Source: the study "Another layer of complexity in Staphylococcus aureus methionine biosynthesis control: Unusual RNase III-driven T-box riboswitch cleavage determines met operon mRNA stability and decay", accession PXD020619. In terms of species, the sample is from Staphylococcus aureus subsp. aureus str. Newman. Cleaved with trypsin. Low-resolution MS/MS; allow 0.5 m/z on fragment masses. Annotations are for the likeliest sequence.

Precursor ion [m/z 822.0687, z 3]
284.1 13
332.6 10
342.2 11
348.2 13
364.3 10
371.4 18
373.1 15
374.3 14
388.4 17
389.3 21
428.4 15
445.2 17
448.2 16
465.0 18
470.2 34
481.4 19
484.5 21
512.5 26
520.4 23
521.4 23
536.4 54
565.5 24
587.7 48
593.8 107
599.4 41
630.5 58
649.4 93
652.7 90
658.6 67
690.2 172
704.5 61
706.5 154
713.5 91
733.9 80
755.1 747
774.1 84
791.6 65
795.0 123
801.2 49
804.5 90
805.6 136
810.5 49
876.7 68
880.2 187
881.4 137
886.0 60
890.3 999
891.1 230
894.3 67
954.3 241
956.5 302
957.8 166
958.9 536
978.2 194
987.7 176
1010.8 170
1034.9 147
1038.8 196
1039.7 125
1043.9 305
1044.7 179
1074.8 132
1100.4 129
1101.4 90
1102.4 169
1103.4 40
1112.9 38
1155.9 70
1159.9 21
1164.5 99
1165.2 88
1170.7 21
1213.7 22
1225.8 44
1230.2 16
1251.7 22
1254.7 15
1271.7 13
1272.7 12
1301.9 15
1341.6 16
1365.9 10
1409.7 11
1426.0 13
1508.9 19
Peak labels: y3+ = 389.3, y9++ = 520.4, y4+ = 536.4, y5+ = 649.4, b13-H2O++ = 704.5, y6+ = 706.5, b13++ = 713.5, y14++ = 755.1, b14++ = 795.0, y7+ = 805.6, y8+ = 876.7, b16++ = 880.2, b8+ = 956.5, b19++ = 1038.8, y20++ = 1100.4, b21++ = 1155.9, y11+ = 1225.8
Sequence: QHVTDFDIPGEGEYAVGLFFSK[Label:13C(6)15N(2)]
Estimated confidence: confident
Other candidates: none
PTMs: a heavy SILAC label on K22
Molecular formula: C108[13C]6H162N24[15N]2O35
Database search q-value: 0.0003
Organism: Staphylococcus aureus
Order not shown by the fragments: Q1-H2, V3-I8, P9-E11, G12-E13, F20-S21